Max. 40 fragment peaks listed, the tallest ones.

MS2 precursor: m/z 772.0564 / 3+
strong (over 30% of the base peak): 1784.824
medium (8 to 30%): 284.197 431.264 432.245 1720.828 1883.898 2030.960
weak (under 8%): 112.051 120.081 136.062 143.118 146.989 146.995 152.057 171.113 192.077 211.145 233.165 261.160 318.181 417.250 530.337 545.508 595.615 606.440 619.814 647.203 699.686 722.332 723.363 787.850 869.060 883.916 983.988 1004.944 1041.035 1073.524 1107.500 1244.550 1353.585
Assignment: AVIFVPISGWHGDNM[Oxidation]IEPSTK - very likely, 90%
Modifications: oxidation on M15; Intensity explained: 82%; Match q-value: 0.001; Protein: Elongation factor 1-alpha (A0A913XGE3); Location: 190-210; Protein's organism: Exaiptasia diaphana; Measured neutral mass: 2313.147 Da; Residues the ladder does not order: A1-V2, P6-I7, S8-W10, G12-E17, P18-K21
Fragment annotation:
F immonium	120.08
a2	143.12
b2	171.11
internal PI	211.15
internal IF-CO	233.17
internal IF	261.16
b3	284.20
b4	431.26
y4	432.25
b5	530.34
y14 2+	787.85
y16-H2O 2+	883.92
y10	1107.50
y11	1244.55
y16-CH4SO	1720.83
y16	1784.82
y17	1883.90
y18	2030.96

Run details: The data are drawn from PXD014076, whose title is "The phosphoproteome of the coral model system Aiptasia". Sample origin: Exaiptasia diaphana. The digesting enzyme was trypsin. These are deconvoluted peaks, so an ion of higher charge, the precursor included, can appear at its 1+ m/z.